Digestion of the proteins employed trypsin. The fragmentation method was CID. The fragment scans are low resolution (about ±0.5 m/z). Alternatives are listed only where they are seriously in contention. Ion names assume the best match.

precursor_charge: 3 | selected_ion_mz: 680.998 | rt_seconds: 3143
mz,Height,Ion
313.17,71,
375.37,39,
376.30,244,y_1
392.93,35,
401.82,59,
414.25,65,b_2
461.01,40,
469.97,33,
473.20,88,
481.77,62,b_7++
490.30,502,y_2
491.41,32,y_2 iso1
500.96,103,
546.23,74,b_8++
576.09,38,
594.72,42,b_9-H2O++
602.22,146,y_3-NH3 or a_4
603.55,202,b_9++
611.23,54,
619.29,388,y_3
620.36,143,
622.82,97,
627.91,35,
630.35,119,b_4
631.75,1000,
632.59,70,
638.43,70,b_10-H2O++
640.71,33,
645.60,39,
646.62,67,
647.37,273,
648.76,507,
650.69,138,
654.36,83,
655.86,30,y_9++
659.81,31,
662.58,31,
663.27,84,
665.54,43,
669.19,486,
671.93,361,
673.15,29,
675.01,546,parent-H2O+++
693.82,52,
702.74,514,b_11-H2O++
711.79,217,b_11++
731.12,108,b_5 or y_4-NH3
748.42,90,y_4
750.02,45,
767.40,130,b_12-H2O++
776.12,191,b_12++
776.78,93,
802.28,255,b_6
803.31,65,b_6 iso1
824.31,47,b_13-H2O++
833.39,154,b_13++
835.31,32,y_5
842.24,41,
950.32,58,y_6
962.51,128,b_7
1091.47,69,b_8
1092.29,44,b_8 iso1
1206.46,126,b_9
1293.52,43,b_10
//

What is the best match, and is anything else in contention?
(tmt)-ALSETAC(cam)EDSEENK(tmt) (0.99)

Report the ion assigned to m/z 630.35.
The peak at m/z 630.35 is the ion b_4, which here means the first 4 residues (ALSE), charge 1+.

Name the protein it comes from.
Volume-regulated anion channel subunit LRRC8D (Lrrc8d, Q8BGR2), residues 213 to 226.